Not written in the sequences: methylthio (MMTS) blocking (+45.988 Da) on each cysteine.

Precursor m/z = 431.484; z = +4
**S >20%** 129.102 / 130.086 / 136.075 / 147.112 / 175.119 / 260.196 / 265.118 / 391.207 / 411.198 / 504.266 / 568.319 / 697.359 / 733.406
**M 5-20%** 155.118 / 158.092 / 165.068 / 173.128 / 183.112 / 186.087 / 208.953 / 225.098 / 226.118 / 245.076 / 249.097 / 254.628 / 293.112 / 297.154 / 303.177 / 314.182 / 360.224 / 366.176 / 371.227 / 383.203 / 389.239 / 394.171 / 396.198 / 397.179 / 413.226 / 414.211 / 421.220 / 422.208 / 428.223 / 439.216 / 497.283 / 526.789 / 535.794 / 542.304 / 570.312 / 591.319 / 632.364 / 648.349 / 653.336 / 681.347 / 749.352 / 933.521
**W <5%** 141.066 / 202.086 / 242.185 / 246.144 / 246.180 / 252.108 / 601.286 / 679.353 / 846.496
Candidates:
* KANNPQHSITKDEIK: secure
PTMs: none
Share of listed intensity explained: 46%
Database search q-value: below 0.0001
From protein: NADPH dehydrogenase 2 (OYE2, Q03558)
Residues: 154-168
Organism: Saccharomyces cerevisiae
Order not fixed by the main ion series: K1-N3, P5-Q6
Peak identities: 147.11 y1 +K; 260.20 y2 +I; 389.24 y3 +E; 504.27 y4 +D; 632.36 y5 +K; 733.41 y6 +T; 846.50 y7 +I; 933.52 y8 +S; 535.79 y9^2+ +H; 648.35 y11^2+ +PQ; 314.18 b3 +KAN; 428.22 b4 +N; 653.34 b6 +PQ; 439.22 b8^2+ +HS; 129.10 y1-H2O; 130.09 y1-NH3; 242.19 y2-H2O; 371.23 y3-H2O; 526.79 y9-H2O^2+; 183.11 b2-NH3; 297.15 b3-NH3; 411.20 b4-NH3; 254.63 b5-NH3^2+; 397.18 internal ANNP

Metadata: Taxon: Saccharomyces cerevisiae. Recorded for this sample: material: whole cell lysate, affinity pulldown eluate; medium: YPD; time: mid-exponential phase. Proteolysis: trypsin. The spectra were recorded on Q Exactive.